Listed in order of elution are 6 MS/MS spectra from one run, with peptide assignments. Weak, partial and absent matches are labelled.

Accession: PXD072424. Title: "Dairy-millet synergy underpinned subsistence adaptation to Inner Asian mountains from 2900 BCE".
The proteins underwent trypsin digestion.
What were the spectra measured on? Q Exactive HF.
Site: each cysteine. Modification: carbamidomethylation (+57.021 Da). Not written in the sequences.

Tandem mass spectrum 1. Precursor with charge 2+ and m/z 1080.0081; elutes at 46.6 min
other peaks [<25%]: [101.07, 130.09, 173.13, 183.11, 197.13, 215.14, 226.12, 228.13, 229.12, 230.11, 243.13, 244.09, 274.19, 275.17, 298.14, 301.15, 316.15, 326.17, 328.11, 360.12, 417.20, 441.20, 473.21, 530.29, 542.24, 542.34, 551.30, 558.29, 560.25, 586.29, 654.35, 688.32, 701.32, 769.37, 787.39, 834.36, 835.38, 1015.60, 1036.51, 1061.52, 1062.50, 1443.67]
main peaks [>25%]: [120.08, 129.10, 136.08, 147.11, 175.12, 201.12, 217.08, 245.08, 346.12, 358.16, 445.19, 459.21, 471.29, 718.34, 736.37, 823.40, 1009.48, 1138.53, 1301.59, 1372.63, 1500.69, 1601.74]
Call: TDELTGWSFEWGAQNYVR
Certainty: 0.75
Peak annotations: 101.07: imm. Q; 120.08: imm. F; 136.08: imm. Y; 175.12: y1; 217.08: b2; 274.19: y2; 328.11: b3-H2O; 346.12: b3; 358.16: internal DEL; 441.20: b4-H2O; 459.21: b4; 542.24: b5-H2O; 551.30: y4

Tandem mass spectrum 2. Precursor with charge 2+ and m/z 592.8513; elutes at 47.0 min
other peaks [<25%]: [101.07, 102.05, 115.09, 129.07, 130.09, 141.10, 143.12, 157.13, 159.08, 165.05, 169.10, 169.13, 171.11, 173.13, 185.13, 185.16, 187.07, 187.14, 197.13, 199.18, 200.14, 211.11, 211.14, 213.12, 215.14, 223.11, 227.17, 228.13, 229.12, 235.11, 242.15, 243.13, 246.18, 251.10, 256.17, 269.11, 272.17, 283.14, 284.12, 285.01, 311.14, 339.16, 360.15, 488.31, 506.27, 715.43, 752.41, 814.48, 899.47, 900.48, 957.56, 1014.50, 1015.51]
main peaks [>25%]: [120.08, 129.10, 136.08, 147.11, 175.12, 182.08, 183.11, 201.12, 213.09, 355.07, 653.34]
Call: QVQ(+0.98)LNILEVK
Certainty: 0.60
Next best: QVQLN(+0.98)ILEVK (prob. 0.05)
Positional isomers that this scan does not fully resolve.
Peak annotations for the first candidate: 101.07: a1; 102.05: imm. E; 129.10: y1-H2O; 130.09: y1-NH3; 147.11: y1; 200.14: a2; 211.11: b2-NH3; 228.13: b2; 246.18: y2; 339.16: b3-H2O; 488.31: y4; 715.43: y6; 957.56: y8

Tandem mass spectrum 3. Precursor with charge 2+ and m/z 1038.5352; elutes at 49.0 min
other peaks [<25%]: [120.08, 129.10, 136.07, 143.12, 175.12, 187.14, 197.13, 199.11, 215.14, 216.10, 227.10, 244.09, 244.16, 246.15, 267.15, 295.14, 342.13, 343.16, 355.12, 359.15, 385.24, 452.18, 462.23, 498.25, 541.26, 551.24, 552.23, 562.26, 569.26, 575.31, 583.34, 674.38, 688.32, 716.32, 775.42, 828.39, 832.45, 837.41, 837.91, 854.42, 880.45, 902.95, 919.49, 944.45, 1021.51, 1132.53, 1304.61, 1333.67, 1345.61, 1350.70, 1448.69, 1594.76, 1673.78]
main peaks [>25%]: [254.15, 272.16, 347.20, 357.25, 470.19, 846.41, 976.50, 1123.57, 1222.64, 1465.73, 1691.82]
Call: ITGLPDN(+0.98)QIFGSGTVLDTAR
Certainty: 0.75
Next best: ITGLPDNQ(+0.98)IFGSGTVLDTAR (prob. 0.25)
Positional isomers that this scan does not fully resolve.
Peak annotations for the first candidate: 120.08: imm. F; 175.12: y1; 187.14: a2; 197.13: b2-H2O; 215.14: b2; 216.10: internal N(+0.98)Q-CO; 244.09: internal N(+0.98)Q; 244.16: a3; 246.15: y2; 254.15: b3-H2O; 272.16: b3; 347.20: y3; 357.25: a4; 385.24: b4; 462.23: y4; 569.26: internal PDN(+0.98)QI; 575.31: y5; 674.38: y6; 716.32: internal PDN(+0.98)QIF; 775.42: y7; 832.45: y8; 837.41: y16-H2O^2; 837.91: y16-H2O^2 isotope; 846.41: y16^2; 902.95: y17^2; 919.49: y9; 976.50: y10; 1123.57: y11; 1594.76: y15; 1691.82: y16

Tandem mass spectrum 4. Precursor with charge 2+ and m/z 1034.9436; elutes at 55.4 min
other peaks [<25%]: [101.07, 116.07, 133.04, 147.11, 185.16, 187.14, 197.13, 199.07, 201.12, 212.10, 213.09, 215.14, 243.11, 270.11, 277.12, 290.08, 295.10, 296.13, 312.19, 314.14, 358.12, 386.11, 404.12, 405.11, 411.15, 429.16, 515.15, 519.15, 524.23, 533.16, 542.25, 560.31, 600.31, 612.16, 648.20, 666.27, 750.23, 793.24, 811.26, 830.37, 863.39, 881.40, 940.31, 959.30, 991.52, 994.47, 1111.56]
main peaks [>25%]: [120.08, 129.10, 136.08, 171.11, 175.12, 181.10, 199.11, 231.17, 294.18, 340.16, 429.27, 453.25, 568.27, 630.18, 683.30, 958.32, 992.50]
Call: EGGCEDYFPNQVEDPTLV
Certainty: 0.90
Backbone bonds with an ion: 7 of 17
Peak annotations: 101.07: imm. Q; 120.08: imm. F; 133.04: imm. C(cam); 136.08: imm. Y; 231.17: y2; 294.18: internal PTL-H2O; 296.13: internal DPT-H2O; 312.19: internal PTL; 314.14: internal DPT; 340.16: internal PNQ; 386.11: b4-H2O; 404.12: b4; 405.11: internal CED; 429.27: y4; 515.15: b5-H2O; 533.16: b5; 568.27: internal PNQVE; 630.18: b6-H2O; 648.20: b6; 683.30: internal PNQVED; 793.24: b7-H2O; 811.26: b7; 940.31: b8-H2O; 958.32: b8; 1111.56: y10

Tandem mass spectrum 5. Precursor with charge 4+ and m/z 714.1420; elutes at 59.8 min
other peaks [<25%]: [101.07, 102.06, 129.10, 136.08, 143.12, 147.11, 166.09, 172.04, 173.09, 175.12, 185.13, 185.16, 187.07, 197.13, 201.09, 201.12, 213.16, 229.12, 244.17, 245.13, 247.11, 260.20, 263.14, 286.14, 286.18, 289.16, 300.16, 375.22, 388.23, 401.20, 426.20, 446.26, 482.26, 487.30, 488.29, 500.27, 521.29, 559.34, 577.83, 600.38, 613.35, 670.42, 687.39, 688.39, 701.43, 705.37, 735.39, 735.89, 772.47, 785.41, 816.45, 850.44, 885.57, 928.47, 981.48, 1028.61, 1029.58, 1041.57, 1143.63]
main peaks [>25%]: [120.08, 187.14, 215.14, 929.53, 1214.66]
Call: VMQ(+0.98)SGKPLVIVAEDVEAEALATLVVNR selected as M+1
Certainty: 0.50
Next best: VMQSGKPLVIVAEDVEAEALATLVVNR selected as M+2 (prob. 0.40)
The 1 Da shift has two readings: isotope or deamidation.
Peak annotations for the first candidate: 102.06: imm. E; 175.12: y1; 289.16: y2; 388.23: y3; 487.30: y4; 600.38: y5; 701.43: y6; 772.47: y7; 850.44: y16^2

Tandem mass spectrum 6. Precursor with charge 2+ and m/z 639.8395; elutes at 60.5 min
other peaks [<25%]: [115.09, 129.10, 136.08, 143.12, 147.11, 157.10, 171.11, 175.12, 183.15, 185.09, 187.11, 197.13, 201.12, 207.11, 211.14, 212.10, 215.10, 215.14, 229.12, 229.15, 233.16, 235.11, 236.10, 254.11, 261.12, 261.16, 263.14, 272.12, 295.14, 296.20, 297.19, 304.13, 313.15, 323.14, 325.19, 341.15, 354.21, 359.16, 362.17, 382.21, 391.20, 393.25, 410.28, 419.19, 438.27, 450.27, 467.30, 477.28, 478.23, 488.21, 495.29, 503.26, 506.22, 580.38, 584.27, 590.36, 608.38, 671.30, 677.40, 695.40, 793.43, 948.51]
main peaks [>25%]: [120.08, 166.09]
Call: GIGGPLLSPSSFF
Certainty: 0.99
Backbone bonds with an ion: 7 of 12
Peak annotations: 120.08: imm. F; 143.12: a2; 157.10: internal SP-CO; 166.09: y1; 171.11: b2; 183.15: internal PL-CO; 185.09: internal SP; 201.12: internal LS; 207.11: internal SF-CO; 211.14: internal PL; 212.10: internal GGP; 235.11: internal SF; 254.11: internal SPS-H2O; 272.12: internal SPS; 295.14: y2-H2O; 313.15: y2; 325.19: internal IGGP; 354.21: a5; 359.16: internal SPSS; 382.21: b5; 419.19: internal PSSF; 467.30: a6; 477.28: b6-H2O; 495.29: b6; 580.38: a7; 584.27: y5; 590.36: b7-H2O; 608.38: b7; 671.30: y6; 677.40: b8-H2O; 695.40: b8; 948.51: b11-H2O